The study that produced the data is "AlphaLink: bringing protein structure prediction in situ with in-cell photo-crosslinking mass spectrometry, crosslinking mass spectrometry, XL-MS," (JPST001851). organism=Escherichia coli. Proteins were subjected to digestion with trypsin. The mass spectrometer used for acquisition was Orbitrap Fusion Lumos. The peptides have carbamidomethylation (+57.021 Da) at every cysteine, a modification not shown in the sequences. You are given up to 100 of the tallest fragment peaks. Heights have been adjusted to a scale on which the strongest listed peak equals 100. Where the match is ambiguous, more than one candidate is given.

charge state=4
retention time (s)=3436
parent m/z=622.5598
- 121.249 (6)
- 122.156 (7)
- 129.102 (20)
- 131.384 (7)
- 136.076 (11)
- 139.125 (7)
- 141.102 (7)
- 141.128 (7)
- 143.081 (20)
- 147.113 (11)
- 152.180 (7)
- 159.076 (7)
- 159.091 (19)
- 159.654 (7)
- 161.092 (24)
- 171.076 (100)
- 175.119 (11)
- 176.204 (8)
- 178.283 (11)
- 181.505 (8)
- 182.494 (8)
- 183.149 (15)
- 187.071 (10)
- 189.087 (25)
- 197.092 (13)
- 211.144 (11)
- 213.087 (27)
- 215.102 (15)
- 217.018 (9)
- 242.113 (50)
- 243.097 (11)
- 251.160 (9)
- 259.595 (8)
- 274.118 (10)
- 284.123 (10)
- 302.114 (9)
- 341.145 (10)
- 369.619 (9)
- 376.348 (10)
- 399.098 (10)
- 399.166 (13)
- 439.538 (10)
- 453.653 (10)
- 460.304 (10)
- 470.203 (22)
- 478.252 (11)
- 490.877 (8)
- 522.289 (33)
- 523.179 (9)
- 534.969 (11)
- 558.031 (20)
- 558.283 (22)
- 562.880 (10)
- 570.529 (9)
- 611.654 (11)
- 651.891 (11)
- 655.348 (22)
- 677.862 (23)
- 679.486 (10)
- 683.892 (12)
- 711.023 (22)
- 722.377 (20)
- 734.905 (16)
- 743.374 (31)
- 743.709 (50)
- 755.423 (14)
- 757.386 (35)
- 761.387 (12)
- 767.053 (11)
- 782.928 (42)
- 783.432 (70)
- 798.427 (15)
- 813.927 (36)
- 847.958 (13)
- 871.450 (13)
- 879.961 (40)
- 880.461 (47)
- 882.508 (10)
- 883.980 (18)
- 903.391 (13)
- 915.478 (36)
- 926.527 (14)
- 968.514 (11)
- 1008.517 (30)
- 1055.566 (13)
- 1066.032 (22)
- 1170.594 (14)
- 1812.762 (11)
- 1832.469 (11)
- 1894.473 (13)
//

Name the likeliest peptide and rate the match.
- STAPDWAYNDKEINKVFM(+15.99)TLK, confident

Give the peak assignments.
| m/z | ion |
|---|---|
| 147.113 | y1+ |
| 655.348 | y5+ |
| 882.508 | y7+ |
| 683.892 | y11++ |
| 798.427 | y13++ |
| 879.961 | y14++ |
| 915.478 | y15++ |
| 1008.517 | y16++ |
| 1066.032 | y17++ |
| 711.023 | y17+++ |
| 743.374 | y18+++ |
| 767.053 | y19+++ |
| 189.087 | b2+ |
| 129.102 | y1-H2O+ |
| 651.891 | y11-CH4SO++ |
| 847.958 | y14-CH4SO++ |
| 871.450 | y14-NH3++ |
| 171.076 | b2-H2O+ |
| 242.113 | b3-H2O+ |
| 161.092 | a2+ |
| 284.123 | int. APD |
| 399.166 | int. PDW |
| 470.203 | int. APDW |
| 136.076 | Imm-Y |
| 159.091 | Imm-W |
| 743.709 | y18+++ isotope |
| 880.461 | y14++ isotope |